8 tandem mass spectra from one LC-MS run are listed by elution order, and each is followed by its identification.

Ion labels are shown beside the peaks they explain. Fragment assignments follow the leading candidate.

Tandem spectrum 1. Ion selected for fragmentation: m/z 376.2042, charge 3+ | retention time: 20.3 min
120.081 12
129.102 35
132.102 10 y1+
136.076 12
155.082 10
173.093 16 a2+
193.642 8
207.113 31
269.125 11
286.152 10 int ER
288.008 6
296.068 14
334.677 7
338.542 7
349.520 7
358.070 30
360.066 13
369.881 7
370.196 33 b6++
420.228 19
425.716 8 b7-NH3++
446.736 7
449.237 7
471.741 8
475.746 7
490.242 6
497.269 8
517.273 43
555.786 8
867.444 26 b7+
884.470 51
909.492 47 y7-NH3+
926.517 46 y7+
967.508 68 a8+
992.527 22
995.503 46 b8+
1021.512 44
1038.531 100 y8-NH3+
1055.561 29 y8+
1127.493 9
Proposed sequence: AERPERQQL
Confidence: high, 90%
Other contenders: none in contention
Bonds covered: 5 of 8; Species: Homo sapiens

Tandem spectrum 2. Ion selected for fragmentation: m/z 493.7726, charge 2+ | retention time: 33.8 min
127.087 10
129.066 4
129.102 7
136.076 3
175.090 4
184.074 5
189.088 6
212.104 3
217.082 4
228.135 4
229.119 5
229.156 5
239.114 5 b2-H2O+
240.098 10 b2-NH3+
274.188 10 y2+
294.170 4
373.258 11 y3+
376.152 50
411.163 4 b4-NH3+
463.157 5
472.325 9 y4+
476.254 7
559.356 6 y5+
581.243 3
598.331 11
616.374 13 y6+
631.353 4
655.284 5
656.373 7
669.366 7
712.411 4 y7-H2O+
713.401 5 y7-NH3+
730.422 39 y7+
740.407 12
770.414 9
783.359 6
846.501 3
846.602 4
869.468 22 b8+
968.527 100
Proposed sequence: QQNGSVVRV
Confidence: very high, 99%
Other contenders: none in contention
Bonds covered: 7 of 8; Species: Homo sapiens

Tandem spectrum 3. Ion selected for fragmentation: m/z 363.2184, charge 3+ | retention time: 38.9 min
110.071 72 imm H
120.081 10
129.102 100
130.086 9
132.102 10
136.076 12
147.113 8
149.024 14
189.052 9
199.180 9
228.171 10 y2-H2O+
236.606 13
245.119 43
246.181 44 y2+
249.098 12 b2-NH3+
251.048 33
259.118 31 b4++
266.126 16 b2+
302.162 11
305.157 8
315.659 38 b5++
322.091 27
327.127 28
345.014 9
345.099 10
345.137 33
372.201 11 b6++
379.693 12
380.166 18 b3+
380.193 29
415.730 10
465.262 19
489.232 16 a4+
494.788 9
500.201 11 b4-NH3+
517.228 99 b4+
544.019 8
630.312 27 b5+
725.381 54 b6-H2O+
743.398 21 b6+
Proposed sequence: HQNHLIVKV
Confidence: very high, 99%
Other contenders: none in contention
Bonds covered: 6 of 8; Species: Homo sapiens

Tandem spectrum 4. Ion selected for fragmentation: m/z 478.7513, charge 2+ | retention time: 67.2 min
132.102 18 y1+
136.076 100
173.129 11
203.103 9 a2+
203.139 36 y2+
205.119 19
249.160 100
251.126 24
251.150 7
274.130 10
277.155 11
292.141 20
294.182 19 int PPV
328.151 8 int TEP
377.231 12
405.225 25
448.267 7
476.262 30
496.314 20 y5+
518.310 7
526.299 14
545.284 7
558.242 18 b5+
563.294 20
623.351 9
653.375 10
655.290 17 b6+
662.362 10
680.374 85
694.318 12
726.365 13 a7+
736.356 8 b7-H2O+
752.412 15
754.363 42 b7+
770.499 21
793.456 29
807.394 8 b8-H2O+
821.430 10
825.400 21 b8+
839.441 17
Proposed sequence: TETEPPVAL
Confidence: high, 95%
Other contenders: AHHDPPVAI (very low, 5%)
Bonds covered: 5 of 8; Species: Homo sapiens
Further peaks fit a co-eluting peptide: YLGPHIASV/2 at m/z 478.76, with y2+ = 205.12, b2+ = 277.16, y5+ = 526.30, y6+ = 623.35, y7+ = 680.37, b7+ = 752.41, y8+ = 793.46, b8+ = 839.44

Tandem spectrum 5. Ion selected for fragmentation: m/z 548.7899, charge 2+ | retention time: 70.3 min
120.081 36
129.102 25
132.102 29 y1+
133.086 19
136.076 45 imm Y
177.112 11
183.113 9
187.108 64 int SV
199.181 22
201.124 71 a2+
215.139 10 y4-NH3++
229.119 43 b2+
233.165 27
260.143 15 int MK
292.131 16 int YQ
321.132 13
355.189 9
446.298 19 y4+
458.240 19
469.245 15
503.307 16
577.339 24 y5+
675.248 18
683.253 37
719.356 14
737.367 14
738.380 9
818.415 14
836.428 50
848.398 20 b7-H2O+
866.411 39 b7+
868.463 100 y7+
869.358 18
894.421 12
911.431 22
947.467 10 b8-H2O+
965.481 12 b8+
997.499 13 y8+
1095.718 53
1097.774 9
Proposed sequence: VEYQMKSVL
Confidence: very high, 99%
Other contenders: none in contention
Bonds covered: 6 of 8; Species: Homo sapiens

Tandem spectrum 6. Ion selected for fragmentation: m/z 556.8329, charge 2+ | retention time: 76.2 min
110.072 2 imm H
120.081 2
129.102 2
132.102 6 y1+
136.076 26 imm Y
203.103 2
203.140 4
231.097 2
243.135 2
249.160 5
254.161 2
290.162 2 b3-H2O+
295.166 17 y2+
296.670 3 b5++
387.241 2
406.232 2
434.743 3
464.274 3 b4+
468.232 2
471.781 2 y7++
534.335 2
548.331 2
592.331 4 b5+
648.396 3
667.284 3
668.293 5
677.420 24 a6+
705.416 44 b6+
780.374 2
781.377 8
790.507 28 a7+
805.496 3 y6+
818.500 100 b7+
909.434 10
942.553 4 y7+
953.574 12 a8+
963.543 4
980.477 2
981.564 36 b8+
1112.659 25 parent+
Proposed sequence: GLHRQLLYI
Confidence: very high, 99%
Other contenders: none in contention
Bonds covered: 7 of 8

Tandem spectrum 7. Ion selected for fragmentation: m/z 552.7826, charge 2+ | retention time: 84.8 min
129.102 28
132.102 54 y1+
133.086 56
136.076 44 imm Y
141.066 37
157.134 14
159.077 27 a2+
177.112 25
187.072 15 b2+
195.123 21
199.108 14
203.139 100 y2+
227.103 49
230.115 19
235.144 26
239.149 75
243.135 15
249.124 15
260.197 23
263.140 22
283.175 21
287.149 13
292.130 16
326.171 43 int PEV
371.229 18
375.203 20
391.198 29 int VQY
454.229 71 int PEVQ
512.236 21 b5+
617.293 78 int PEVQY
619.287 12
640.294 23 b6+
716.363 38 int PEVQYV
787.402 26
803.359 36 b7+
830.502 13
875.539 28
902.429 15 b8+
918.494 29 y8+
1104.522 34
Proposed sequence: GEPEVQYVAL
Confidence: very high, 99%
Other contenders: none in contention
Bonds covered: 6 of 9; Species: Homo sapiens

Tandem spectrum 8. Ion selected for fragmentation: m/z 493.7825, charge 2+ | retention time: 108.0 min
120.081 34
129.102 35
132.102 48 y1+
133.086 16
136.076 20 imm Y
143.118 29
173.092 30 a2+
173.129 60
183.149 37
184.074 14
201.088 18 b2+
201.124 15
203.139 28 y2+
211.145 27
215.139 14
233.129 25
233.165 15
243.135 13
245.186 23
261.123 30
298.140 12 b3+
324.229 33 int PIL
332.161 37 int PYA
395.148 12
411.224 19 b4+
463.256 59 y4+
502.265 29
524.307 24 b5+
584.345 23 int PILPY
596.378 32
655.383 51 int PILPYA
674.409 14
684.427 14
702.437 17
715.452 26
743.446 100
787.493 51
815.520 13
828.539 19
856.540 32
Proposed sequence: AEPILPYAL
Confidence: very high, 98%
Other contenders: none in contention
Bonds covered: 6 of 8; Species: Homo sapiens

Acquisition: The biological material was derived from Homo sapiens. Conditions of this sample: material: primary tumor tissue (colon); clinical group: colorectal adenocarcinoma; extract: HLA class I peptides (W6/32 immunoprecipitation). No enzymatic digestion preceded the measurement of these peptides. The mass spectrometer was Orbitrap Ascend.